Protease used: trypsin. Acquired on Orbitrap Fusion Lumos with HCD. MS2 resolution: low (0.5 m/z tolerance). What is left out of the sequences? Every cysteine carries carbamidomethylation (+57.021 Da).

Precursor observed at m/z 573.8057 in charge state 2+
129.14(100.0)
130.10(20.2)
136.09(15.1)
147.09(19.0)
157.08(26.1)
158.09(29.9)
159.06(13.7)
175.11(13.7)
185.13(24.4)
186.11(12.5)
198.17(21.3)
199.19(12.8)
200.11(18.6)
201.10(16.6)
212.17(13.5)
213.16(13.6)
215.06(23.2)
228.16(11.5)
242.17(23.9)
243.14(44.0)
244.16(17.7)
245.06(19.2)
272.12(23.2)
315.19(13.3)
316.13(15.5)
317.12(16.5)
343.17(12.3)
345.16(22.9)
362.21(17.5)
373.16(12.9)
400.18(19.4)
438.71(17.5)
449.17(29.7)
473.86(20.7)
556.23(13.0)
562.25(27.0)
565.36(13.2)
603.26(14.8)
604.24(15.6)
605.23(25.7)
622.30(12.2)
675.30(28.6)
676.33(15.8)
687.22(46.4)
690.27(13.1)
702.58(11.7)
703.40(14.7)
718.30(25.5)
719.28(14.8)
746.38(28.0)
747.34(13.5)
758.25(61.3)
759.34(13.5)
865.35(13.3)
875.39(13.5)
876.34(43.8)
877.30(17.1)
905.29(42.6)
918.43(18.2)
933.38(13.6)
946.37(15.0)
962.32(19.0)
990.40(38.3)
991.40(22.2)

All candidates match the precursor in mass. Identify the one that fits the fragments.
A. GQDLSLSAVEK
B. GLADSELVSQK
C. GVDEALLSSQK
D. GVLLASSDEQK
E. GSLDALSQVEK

Candidate C. Matches among the b and y ions: 2 for A, 5 for B, 11 for C, 4 for D and 3 for E.

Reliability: 99%
Matched peaks: a2 or y1-H2O (129.14); y1 (147.09); b2 (157.08); b3 (272.12); y3-NH3 (345.16); y3 (362.21); a4 (373.16); y4 (449.17); y5 (562.25); y6 (675.30); y6 M+1 (676.33); y7 (746.38); y7 M+1 (747.34); y8 (875.39); y9 (990.40); y9 M+1 (991.40)